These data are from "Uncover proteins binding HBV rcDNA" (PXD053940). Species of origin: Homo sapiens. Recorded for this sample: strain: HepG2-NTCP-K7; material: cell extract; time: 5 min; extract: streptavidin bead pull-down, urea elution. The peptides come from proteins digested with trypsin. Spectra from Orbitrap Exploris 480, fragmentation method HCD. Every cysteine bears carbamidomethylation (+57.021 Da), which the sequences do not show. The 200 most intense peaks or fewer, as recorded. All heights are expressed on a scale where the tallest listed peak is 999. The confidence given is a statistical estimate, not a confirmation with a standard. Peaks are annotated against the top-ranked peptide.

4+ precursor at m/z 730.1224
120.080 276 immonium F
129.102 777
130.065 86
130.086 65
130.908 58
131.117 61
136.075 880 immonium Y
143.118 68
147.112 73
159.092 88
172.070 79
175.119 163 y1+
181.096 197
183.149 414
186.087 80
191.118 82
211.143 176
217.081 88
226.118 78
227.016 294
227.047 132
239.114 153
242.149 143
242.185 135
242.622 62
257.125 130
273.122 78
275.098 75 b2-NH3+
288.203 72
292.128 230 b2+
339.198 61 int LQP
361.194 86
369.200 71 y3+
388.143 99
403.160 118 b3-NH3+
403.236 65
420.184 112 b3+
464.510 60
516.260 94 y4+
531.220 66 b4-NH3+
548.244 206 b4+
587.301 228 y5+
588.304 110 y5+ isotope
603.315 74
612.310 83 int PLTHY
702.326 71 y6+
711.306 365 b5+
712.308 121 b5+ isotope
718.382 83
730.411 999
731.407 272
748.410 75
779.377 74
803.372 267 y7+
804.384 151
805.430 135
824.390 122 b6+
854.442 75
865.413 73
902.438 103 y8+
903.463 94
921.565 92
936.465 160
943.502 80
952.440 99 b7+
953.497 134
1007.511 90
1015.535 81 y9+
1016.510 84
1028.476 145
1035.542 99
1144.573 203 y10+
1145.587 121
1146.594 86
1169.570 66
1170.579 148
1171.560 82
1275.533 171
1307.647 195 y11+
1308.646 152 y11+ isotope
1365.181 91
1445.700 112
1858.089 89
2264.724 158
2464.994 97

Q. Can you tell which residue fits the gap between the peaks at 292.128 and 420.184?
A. Taking the difference yields 128.056, in agreement with glutamine (Q), residue mass 128.059.

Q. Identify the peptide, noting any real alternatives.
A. YQQQYLQPLPLTHYELVTDAFGHR (secure, 99%)